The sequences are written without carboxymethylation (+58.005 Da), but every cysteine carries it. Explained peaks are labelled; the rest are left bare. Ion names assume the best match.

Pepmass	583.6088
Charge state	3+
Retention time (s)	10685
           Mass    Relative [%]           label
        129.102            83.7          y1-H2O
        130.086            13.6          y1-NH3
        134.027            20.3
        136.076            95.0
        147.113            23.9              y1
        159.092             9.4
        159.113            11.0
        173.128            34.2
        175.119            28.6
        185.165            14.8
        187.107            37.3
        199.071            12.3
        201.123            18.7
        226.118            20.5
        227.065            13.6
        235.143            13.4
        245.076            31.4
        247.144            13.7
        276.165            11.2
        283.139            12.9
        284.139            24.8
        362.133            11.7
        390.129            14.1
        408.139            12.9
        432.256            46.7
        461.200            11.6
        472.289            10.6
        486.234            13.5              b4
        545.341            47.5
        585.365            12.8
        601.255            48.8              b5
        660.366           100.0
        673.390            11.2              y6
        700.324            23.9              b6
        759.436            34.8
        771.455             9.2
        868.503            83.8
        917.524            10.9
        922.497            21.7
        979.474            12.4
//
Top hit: DRVN[+0.9840]DVCTNGQDLIK
Probability: 0.85
Other contenders: none
Chemical formula: C70H117N21O29S
Calculated mass: 1747.8047 Da
Precursor error: -0.1 ppm
Share of listed intensity explained: 20%
Precursor neutral mass: 1747.805 Da
Order not fixed by the main ion series: D1-N4, C7-N9, G10-I14

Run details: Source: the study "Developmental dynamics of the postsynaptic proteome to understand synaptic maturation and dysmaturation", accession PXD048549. The study's record names Callithrix jacchus and Mus musculus. Experimental condition: health: normal; time: adult; extract: postsynaptic density fraction. Digestion of the proteins employed trypsin. These are HCD spectra acquired on Q Exactive HF-X.